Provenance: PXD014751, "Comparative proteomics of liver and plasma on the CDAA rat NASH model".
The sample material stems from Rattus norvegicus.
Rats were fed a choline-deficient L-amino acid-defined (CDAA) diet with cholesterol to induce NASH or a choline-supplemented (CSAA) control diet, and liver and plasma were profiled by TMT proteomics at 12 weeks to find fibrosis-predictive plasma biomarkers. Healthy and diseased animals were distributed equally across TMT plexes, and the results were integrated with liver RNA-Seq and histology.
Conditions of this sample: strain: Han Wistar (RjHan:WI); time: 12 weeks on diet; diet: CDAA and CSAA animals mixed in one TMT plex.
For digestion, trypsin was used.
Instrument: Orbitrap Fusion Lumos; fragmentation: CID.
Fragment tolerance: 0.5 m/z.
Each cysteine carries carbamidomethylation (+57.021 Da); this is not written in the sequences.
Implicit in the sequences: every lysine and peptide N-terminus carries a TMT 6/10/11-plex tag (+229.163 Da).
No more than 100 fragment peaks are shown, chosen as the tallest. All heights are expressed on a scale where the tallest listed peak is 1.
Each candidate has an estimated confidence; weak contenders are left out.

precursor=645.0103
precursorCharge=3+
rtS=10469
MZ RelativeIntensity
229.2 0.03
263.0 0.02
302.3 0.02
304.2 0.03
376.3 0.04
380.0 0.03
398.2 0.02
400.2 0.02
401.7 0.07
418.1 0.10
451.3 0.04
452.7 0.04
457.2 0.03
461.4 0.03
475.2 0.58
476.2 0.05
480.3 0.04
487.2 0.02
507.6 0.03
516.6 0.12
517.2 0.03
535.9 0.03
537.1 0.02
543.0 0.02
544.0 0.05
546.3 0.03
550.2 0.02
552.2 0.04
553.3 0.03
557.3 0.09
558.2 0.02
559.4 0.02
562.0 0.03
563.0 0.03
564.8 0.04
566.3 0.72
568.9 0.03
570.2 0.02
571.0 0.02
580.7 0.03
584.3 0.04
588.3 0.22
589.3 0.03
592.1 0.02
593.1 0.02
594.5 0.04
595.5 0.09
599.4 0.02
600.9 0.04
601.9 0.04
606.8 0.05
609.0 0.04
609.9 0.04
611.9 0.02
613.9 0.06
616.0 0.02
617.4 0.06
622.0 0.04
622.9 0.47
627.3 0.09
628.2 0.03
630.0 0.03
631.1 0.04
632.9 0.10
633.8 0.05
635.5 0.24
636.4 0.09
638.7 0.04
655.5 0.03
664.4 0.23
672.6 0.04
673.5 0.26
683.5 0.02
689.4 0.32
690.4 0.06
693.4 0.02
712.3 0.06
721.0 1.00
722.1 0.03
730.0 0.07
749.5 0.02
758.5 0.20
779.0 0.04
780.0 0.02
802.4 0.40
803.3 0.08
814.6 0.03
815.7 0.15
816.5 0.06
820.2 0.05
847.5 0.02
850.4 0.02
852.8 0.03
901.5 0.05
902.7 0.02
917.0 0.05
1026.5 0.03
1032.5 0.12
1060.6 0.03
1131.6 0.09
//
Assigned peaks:
304.2  y2
418.1  y3
475.2  y4
588.3  y5
689.4  y6
802.4  y7
901.5  y8
635.5  b3
1032.5  b7
516.6  b7^2
1131.6  b8
566.3  b8^2
622.9  b9^2
673.5  b10^2
758.5  b12^2
815.7  b13^2
400.2  y3-H2O
457.2  y4-H2O
617.4  b3-H2O
557.3  b8-H2O^2
664.4  b10-H2O^2
721.0  b11-H2O^2
476.2  y4 iso1
589.3  y5 iso1
636.4  b3 iso1
690.4  y6 iso1
803.3  y7 iso1
Leading candidate: YELPDGQVITIGNER (very strong, 99%)
Modifications: only the fixed ones
Monoisotopic mass: 1932.0155 Da
Share of listed intensity explained: 69%
Bond coverage: 8 of 14
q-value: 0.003
Measured neutral mass: 1932.009 Da
Stretches of unproven order: Y1-L3, P4-Q7, E14-R15